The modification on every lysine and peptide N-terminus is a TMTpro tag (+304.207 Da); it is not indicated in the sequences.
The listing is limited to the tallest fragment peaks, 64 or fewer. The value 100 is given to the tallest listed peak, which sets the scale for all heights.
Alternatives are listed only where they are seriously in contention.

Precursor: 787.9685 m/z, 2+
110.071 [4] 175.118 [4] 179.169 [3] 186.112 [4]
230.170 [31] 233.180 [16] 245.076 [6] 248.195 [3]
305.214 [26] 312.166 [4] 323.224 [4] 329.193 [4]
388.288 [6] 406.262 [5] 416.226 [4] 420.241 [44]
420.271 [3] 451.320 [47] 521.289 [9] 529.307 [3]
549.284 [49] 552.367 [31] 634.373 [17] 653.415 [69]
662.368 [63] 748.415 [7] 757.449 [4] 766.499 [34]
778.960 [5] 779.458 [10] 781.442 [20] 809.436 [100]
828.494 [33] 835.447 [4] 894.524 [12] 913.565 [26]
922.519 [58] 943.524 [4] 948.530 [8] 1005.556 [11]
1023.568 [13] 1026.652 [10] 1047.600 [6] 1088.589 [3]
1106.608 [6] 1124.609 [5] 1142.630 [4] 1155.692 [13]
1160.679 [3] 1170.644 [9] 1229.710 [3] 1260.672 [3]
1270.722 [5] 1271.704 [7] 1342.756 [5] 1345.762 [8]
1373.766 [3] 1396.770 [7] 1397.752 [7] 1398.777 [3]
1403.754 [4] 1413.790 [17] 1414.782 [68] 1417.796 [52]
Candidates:
1. DELFITTK 0.45
2. EDLFITTK 0.15
3. EDIFLTTK 0.15
Ion assignments for the first candidate:
intact tag: 305.214
b1: 420.241
y1: 451.320
a2: 521.289
b2: 549.284
y2: 552.367
a3: 634.373
y3: 653.415
b3: 662.368
y4: 766.499
precursor-H2O 2+: 778.960
precursor-NH3 2+: 779.458
a4: 781.442
b4: 809.436
a5: 894.524
y5: 913.565
b5: 922.519
b6-H2O: 1005.556
b6: 1023.568
y6: 1026.652
b7-H2O: 1106.608
b7: 1124.609
y7: 1155.692

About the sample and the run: Taxonomy: Mus musculus. Experimental condition: strain: C57BL/6J; genotype: wild type; mixed in run: ages 6, 15, 24 and 30 months. Proteins were cut into peptides with trypsin. Instrument of acquisition: Orbitrap Fusion Lumos.